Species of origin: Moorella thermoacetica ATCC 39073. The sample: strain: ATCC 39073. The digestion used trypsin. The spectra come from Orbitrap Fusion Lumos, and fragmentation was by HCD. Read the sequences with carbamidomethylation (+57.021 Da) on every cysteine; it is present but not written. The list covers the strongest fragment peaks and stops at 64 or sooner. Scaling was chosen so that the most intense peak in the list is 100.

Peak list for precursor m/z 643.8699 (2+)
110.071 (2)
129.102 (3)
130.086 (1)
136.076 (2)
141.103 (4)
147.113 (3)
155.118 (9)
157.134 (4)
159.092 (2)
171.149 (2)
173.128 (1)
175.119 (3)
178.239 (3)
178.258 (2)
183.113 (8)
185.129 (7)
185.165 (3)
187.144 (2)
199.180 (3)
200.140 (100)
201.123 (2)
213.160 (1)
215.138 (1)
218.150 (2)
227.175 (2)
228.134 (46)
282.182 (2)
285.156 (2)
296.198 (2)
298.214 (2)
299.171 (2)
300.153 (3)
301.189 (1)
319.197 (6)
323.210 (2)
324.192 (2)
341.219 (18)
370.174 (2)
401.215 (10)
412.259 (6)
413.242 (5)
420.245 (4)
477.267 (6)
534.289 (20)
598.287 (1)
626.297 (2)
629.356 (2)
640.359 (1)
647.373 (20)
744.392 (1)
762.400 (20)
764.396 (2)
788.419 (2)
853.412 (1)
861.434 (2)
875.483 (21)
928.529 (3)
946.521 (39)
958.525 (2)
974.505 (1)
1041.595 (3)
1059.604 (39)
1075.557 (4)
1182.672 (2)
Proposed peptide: NIIALDIGGTTAK
Confidence in the match: 0.99
Chemical formula: C56H99N15O19
Theoretical neutral mass: 1285.7242 Da
Precursor mass error: +0.8 ppm
Share of listed intensity explained: 81%
Bond coverage: 11 of 12
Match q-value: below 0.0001
Precursor neutral mass: 1285.725 Da
Ions assigned: 129.102 -> y1-H2O+ | 130.086 -> y1-NH3+ | 147.113 -> y1+ | 157.134 -> internal-IA-CO | 185.129 -> internal-IA | 199.180 -> internal-II-CO | 200.140 -> a2+ | 201.123 -> y2-NH3+ | 218.150 -> y2+ | 227.175 -> internal-II | 228.134 -> b2+ | 298.214 -> internal-IIA | 300.153 -> internal-ALD | 301.189 -> y3-H2O+ | 319.197 -> y3+ | 323.210 -> b3-H2O+ | 324.192 -> y7++ | 341.219 -> b3+ | 412.259 -> b4+ | 413.242 -> internal-IALD | 420.245 -> y4+ | 477.267 -> y5+ | 534.289 -> y6+ | 629.356 -> y7-H2O+ | 647.373 -> y7+ | 744.392 -> y8-H2O+ | 762.400 -> y8+ | 875.483 -> y9+ | 946.521 -> y10+ | 1041.595 -> y11-H2O+ | 1059.604 -> y11+